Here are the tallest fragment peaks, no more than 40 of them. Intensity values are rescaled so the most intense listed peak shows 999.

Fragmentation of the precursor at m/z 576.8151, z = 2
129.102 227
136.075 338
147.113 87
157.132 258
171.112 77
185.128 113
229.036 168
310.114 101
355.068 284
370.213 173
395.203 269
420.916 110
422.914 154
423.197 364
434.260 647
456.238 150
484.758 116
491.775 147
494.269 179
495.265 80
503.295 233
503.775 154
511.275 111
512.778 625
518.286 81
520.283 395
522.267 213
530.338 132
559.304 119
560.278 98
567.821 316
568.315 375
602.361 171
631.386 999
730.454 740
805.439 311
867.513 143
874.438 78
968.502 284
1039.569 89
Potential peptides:
1. ALYSSIKNEK [99%]
PTMs: none
Error: -2.6 ppm
Matched intensity: 32%
Bonds covered: 5 of 9
Protein match: PH and SEC7 domain-containing protein 1 (PSD, A5PKW4)
Order not fixed by the main ion series: A1-L2, K7-E9
Peaks accounted for: [(129.102, "y(1)-H2O"), (136.075, "imm(Y)"), (147.113, "y(1)"), (157.132, "a(2)"), (185.128, "b(2)"), (484.758, "y(8)++"), (518.286, "y(4)"), (567.821, "p-H2O++"), (631.386, "y(5)"), (805.439, "y(7)"), (968.502, "y(8)")]

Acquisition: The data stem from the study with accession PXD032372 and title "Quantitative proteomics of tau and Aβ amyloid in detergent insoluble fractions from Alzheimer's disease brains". The sample comes from Homo sapiens. Sample conditions: material: frontal cortex; clinical group: Alzheimer's disease. Cleavage enzyme: trypsin. Measured on Orbitrap Eclipse (HCD).